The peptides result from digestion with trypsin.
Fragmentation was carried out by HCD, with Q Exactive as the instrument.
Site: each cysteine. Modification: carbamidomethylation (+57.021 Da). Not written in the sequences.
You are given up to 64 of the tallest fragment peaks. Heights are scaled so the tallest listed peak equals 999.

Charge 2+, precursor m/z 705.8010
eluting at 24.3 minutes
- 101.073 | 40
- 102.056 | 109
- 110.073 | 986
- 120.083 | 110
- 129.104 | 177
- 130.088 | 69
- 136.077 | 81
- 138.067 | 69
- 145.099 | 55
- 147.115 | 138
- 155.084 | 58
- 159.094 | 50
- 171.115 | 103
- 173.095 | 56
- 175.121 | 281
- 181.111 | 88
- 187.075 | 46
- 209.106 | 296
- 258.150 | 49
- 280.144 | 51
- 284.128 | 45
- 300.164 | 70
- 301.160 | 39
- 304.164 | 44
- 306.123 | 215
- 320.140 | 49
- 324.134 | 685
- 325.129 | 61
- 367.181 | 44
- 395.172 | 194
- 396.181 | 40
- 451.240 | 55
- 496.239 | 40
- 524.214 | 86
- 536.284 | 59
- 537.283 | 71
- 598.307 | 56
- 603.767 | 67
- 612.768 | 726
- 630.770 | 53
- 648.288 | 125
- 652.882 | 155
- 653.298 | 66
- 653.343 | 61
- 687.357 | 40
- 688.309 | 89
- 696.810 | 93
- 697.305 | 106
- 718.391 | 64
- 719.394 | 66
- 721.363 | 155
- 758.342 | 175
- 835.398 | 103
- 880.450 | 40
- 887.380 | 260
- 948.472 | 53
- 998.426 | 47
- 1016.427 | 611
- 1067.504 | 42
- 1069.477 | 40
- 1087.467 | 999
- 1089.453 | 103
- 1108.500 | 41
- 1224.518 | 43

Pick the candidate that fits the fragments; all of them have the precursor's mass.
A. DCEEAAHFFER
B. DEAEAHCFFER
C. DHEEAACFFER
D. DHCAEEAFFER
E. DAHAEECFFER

E.

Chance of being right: 0.99
Marked peaks:
immonium E 102.056
immonium H 110.073
immonium F 120.083
y1 175.121
internal-AH-CO 181.111
b2 187.075
internal-AH 209.106
internal-AHA 280.144
y2 304.164
b3-H2O 306.123
b3 324.134
b4 395.172
y3 451.240
b5 524.214
y4 598.307
y9-H2O++ 603.767
y9++ 612.768
y10++ 648.288
y5 758.342
y6 887.380
y7-H2O 998.426
y7 1016.427
y8 1087.467
y9 1224.518